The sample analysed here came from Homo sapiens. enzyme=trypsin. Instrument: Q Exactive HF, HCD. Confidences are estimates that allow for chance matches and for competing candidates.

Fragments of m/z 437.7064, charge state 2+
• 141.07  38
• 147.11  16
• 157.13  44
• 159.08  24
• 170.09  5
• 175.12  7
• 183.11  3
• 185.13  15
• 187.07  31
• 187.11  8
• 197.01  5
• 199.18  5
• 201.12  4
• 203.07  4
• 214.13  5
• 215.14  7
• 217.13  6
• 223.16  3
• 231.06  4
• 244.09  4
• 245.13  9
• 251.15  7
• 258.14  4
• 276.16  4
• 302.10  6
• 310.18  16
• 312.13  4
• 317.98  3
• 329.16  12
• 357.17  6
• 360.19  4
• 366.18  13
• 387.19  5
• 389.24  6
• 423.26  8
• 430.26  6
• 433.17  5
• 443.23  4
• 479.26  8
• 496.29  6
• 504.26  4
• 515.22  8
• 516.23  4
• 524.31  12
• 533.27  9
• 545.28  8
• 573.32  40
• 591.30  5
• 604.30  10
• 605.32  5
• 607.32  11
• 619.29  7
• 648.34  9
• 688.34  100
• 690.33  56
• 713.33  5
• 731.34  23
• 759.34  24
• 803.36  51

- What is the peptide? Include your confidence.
  ADDGRPFP 98%

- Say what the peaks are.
  a2: 159.08
b2: 187.07
y2-18: 245.13
b3: 302.10
internal DGR: 329.16
y3: 360.19
b5: 515.22
y5: 573.32
y6: 688.34
a7: 731.34
b7: 759.34
y7: 803.36